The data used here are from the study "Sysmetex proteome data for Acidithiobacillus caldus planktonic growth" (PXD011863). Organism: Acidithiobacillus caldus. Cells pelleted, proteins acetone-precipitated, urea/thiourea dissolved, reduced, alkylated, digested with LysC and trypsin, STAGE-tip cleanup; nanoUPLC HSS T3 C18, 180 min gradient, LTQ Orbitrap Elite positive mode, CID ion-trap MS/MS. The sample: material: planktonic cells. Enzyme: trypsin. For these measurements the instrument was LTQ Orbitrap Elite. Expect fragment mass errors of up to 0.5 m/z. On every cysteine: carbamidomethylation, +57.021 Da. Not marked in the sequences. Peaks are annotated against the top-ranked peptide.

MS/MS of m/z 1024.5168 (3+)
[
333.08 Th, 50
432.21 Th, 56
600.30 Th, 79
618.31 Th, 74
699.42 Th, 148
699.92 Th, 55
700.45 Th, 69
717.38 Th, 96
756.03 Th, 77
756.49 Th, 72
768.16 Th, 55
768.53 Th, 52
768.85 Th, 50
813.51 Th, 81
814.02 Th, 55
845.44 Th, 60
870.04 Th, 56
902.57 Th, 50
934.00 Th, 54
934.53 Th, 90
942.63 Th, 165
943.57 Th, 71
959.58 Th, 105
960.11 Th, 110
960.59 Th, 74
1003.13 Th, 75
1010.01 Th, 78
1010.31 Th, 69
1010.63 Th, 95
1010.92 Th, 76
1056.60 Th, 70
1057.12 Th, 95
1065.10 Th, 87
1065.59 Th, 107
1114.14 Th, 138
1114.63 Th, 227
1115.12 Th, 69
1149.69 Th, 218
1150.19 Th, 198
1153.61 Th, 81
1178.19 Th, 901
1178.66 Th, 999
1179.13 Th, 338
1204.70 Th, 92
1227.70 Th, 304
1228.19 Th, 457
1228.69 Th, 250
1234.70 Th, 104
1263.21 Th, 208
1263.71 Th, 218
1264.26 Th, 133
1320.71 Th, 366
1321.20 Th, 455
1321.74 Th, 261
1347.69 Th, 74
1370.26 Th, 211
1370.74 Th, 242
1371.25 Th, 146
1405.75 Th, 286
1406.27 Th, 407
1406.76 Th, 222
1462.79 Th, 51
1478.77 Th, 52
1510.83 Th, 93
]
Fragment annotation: 333.08: b3+, 432.21: b4+, 600.30: b6-H2O+, 618.31: b6+, 699.42: y14++ or b7-H2O+, 717.38: b7+, 756.03: y15++, 813.51: y16++, 845.44: b9+, 870.04: y17++, 1056.60: y20++, 1114.14: y21++, 1149.69: y22++, 1178.19: y23++, 1227.70: y24++, 1263.21: y25++ or b26-H2O++, 1320.71: y26++, 1370.26: y27++, 1405.75: y28++, 1510.83: y15+
First choice: TCAVDAVGADEMILDIGPDSAAALGEILRK (prob. 0.90)
PTMs: only the fixed ones | Formula: C130H219N35O46S2 | Error: -0.9 ppm | Explained intensity: 34% | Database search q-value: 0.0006 | From protein: Phosphoglycerate kinase (pgk, A0A1E7YWR9) | Observed mass: 3070.529 Da